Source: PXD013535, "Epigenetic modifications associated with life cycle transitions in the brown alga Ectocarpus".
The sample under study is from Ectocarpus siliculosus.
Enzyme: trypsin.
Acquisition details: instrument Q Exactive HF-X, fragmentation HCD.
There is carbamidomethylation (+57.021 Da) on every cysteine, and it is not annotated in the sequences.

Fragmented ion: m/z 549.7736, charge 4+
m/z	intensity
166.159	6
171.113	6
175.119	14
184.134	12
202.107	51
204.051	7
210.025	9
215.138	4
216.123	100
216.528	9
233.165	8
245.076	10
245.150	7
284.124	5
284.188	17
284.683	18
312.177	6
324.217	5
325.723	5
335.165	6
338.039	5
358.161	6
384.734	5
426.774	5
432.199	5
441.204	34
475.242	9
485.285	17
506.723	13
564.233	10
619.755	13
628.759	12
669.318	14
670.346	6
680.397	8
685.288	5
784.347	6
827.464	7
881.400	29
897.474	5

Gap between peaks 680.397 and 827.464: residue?
It works out to 147.067, which fits phenylalanine (F) (residue mass 147.068).

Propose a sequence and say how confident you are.
LGLLGPEFLEDMPDGHYHR
Estimated confidence: 0.90

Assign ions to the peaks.
171.113 b2 | 175.119 y1 | 284.124 internal-GPE | 312.177 y2 | 335.165 y5^2 | 358.161 internal-LED | 432.199 y7-18^2 | 441.204 y7^2 | 475.242 y3 | 506.723 y8^2 | 564.233 y9^2 | 619.755 y10-18^2 | 628.759 y10^2 | 669.318 y5 | 680.397 b7 | 784.347 y6 | 827.464 b8 | 881.400 y7

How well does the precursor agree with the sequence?
Calculated m/z 549.7690 implies an error of +8.3 ppm.

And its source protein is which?
PB1 domain-containing protein (Esi_0015_0111, D8LFK7), residues 286 to 304.

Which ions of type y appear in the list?
y1, y2, y3, y5, y6, y7, y8, y9 and y10.

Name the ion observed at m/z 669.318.
m/z 669.318 corresponds to y5, i.e. the last 5 residues (GHYHR), charge 1+.